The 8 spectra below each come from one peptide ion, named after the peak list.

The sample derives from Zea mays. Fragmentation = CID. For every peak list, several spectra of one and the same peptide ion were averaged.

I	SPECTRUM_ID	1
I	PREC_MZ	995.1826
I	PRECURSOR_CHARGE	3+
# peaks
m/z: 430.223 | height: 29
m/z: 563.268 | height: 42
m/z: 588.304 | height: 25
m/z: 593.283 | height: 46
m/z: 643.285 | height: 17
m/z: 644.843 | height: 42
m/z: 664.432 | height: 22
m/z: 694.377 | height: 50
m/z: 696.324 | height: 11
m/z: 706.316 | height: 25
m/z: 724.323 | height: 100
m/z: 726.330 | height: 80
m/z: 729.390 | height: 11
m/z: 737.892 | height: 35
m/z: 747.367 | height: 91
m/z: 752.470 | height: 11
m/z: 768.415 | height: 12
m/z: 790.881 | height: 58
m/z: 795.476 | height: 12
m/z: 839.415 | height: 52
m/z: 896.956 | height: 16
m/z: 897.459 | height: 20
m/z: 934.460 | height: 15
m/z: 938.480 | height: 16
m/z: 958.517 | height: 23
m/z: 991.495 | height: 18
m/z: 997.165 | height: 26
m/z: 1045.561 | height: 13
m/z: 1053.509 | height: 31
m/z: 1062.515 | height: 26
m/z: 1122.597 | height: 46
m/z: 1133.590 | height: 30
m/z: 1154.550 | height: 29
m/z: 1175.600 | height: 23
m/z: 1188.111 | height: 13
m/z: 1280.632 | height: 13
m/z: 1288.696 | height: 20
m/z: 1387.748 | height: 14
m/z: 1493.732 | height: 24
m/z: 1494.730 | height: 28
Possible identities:
1. ALSSAYMPIGAILVSP(ox)EITDVIYSQSNK [near certain]
Chemical formula: C133H215N31O44S
Annotation:
563.27: y5
726.33: y6
839.42: y7
938.48: y8
1053.51: y9
1154.55: y10
430.22: b5
593.28: b6
724.32: b7
934.46: b9
1062.52: b11
1175.60: b12
1288.70: b13
1387.75: b14
706.32: b7-H2O
696.32: a7

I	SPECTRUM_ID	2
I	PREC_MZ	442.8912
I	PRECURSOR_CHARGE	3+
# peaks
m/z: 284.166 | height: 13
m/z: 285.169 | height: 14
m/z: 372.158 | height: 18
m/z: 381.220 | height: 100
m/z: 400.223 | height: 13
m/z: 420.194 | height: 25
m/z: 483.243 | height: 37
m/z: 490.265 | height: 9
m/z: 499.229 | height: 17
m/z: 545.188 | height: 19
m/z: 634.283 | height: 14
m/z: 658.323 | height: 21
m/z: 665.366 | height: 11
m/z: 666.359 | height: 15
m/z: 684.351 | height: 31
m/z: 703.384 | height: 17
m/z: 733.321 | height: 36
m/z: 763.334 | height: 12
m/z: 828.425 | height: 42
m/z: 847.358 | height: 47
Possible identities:
1. DFVHYANVPHK [near certain]
Chemical formula: C62H87N17O16
Annotation:
284.17: y2
381.22: y3
665.37: y6
828.43: y7
483.24: y8^2
499.23: b4
733.32: b6
847.36: b7
372.16: int HYA

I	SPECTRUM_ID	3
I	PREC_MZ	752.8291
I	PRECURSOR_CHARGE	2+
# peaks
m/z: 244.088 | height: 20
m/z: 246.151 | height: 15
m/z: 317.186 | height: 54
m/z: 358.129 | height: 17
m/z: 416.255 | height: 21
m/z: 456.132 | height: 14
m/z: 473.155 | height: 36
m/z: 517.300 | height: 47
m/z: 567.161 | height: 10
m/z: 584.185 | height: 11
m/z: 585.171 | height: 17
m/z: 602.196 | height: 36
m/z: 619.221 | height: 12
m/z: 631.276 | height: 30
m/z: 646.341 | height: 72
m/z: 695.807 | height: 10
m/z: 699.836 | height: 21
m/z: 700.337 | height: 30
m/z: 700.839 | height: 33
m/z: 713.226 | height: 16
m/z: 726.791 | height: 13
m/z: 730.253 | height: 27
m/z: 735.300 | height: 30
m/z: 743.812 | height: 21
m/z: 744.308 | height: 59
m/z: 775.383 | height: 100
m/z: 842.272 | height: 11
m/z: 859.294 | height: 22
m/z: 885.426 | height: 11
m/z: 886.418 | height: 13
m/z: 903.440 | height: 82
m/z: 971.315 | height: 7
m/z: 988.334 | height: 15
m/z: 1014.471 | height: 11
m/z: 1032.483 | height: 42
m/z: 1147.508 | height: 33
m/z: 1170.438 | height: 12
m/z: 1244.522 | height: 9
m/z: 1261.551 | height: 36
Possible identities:
1. DQNDEQEETVAAR [near certain]
Chemical formula: C58H93N19O28
Annotation:
246.15: y2
317.19: y3
416.26: y4
517.30: y5
646.34: y6
775.38: y7
903.44: y8
1032.48: y9
1147.51: y10
1261.55: y11
631.28: y11^2
244.09: b2
358.13: b3
473.16: b4
602.20: b5
730.25: b6
859.29: b7
988.33: b8
885.43: y8-H2O
886.42: y8-NH3
1014.47: y9-H2O
1244.52: y11-NH3
456.13: b4-NH3
584.19: b5-H2O
585.17: b5-NH3
713.23: b6-NH3
842.27: b7-NH3
971.32: b8-NH3
1170.44: b10-H2O
743.81: prec-H2O^2
744.31: prec-NH3^2

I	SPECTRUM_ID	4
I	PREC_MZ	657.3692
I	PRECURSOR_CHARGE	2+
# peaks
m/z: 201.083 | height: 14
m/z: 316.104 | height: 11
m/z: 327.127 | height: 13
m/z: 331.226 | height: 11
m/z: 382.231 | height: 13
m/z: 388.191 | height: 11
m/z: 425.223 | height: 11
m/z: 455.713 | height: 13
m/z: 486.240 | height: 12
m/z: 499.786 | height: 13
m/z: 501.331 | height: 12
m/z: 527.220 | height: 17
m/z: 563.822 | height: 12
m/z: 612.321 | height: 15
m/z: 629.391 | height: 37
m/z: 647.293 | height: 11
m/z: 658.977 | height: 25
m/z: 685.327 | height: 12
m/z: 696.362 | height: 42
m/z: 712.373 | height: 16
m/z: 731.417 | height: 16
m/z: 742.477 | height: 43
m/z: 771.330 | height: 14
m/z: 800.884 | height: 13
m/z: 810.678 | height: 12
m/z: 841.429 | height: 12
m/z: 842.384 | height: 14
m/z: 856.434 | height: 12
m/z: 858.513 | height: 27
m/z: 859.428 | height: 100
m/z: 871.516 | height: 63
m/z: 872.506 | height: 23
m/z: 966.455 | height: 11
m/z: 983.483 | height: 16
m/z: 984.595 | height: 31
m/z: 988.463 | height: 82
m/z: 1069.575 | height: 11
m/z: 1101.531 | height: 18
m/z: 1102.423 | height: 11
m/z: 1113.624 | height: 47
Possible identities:
1. AEELELQVAALK [near certain]
Chemical formula: C58H100N14O20
Annotation:
331.23: y3
501.33: y5
629.39: y6
742.48: y7
871.52: y8
984.60: y9
1113.62: y10
201.08: b2
685.33: b6
983.48: b9
966.46: b9-NH3
872.51: y8 13C

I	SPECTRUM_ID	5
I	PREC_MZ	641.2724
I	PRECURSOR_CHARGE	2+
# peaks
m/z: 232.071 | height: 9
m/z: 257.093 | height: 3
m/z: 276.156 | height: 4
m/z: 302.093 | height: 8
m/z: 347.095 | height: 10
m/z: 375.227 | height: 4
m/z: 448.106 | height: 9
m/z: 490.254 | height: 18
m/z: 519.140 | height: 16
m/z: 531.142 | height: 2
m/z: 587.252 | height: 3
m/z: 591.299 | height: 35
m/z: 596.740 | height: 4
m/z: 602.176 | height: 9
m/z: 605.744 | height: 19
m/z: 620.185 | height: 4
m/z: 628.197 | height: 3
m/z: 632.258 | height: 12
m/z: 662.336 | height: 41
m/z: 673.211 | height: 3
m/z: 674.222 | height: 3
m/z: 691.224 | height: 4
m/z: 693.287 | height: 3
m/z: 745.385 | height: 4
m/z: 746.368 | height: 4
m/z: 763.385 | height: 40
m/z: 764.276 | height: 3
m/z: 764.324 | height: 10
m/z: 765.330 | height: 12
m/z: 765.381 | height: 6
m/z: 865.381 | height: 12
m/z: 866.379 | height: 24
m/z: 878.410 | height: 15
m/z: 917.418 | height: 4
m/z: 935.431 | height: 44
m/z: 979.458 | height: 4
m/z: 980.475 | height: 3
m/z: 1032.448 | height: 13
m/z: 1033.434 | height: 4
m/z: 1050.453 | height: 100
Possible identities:
1. AC(cam)DGDTATDVTR [near certain]
Chemical formula: C48H80N16O23S
Annotation:
375.23: y3
490.25: y4
591.30: y5
662.34: y6
763.39: y7
878.41: y8
935.43: y9
1050.45: y10
605.74: y11^2
232.07: b2
347.10: b3
519.14: b5
620.19: b6
691.22: b7
917.42: y9-H2O
1032.45: y10-H2O
1033.43: y10-NH3
596.74: y11-H2O^2
602.18: b6-H2O
673.21: b7-H2O
632.26: prec-H2O^2
448.11: int C(cam)DGD

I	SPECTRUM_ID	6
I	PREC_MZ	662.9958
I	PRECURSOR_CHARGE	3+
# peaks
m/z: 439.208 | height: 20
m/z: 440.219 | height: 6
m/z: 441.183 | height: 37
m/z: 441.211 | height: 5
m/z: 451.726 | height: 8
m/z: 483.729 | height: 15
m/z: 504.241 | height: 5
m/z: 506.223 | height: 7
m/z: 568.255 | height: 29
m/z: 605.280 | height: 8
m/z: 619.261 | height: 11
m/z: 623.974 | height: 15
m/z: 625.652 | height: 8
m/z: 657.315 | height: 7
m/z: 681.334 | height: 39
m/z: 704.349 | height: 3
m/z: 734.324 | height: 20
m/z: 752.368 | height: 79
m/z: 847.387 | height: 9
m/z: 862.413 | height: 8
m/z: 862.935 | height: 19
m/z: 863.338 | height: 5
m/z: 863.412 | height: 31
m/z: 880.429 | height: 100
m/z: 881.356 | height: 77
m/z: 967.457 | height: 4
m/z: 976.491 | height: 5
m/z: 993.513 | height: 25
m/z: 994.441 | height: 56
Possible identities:
1. DFDKVEM(ox)ILQALEYEK [near certain]
Chemical formula: C89H139N19O30S
Annotation:
439.21: y3
568.26: y4
681.33: y5
752.37: y6
880.43: y7
993.51: y8
862.94: y14^2
506.22: b4
605.28: b5
734.32: b6
881.36: b7
441.18: b7^2
994.44: b8
862.41: y7-H2O
863.41: y7-NH3
976.49: y8-NH3
863.34: b7-H2O
847.39: b14-H2O^2
657.32: prec-NH3^3
504.24: int KVEM(ox)
440.22: y3 13C

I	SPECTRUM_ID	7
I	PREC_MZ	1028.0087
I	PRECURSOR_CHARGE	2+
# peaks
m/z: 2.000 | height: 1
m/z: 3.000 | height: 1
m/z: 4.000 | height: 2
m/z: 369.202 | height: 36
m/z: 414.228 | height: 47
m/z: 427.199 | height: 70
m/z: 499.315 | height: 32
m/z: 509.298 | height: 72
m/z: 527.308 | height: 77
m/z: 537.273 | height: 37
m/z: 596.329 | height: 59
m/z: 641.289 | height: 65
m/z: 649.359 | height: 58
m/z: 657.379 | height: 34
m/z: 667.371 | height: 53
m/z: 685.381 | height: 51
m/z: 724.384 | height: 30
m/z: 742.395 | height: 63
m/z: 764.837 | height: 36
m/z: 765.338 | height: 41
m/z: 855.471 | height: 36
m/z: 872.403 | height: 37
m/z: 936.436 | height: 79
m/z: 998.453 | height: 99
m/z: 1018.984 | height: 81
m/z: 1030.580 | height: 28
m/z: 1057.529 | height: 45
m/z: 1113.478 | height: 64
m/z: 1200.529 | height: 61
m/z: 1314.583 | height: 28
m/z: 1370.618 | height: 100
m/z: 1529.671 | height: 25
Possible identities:
1. ALGATLSAGLSDTQQDVHDR [very likely]
Chemical formula: C84H139N27O33
Annotation:
427.20: y3
641.29: y5
998.45: y8
1113.48: y9
1200.53: y10
1370.62: y12
764.84: y14^2
414.23: b5
527.31: b6
685.38: b8
742.40: b9
855.47: b10
1057.53: b12
509.30: b6-H2O
596.33: b7-H2O
667.37: b8-H2O
724.38: b9-H2O
499.32: a6
657.38: a8
1018.98: prec-H2O^2
765.34: y14^2 13C

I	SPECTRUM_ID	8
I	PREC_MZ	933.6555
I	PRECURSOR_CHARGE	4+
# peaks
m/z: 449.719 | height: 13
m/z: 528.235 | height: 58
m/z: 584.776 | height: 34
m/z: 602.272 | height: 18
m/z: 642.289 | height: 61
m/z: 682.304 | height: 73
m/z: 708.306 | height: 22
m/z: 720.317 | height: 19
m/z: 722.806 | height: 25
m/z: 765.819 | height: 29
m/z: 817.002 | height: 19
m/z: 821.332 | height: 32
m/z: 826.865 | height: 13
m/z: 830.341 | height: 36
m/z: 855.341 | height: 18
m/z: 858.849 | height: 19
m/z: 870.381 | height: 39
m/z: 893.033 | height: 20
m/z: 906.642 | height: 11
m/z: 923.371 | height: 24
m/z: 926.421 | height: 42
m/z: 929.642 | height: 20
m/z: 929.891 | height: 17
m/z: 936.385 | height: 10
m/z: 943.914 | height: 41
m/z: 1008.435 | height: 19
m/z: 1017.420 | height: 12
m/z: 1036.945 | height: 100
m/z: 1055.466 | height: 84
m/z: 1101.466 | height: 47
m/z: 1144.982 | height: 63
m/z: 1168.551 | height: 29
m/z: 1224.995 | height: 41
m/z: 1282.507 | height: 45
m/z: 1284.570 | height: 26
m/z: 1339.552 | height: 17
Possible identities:
1. AESVHGTPFEIDC(cam)SEGEFSEYDEKGEC(cam)PVELGK [very likely]
Chemical formula: C159H235N39O61S2
Annotation:
826.87: y14^2
870.38: y15^2
943.91: y16^2
1008.44: y17^2
1036.95: y18^2
1101.47: y19^2
1144.98: y20^2
1225.00: y21^2
817.00: y21^3
1282.51: y22^2
855.34: y22^3
893.03: y23^3
1017.42: y26^3
682.30: b7
926.42: b9
1055.47: b10
528.24: b10^2
1168.55: b11
584.78: b11^2
642.29: b12^2
765.82: b14^2
830.34: b15^2
858.85: b16^2
923.37: b17^2
821.33: b15-H2O^2
602.27: int PFEID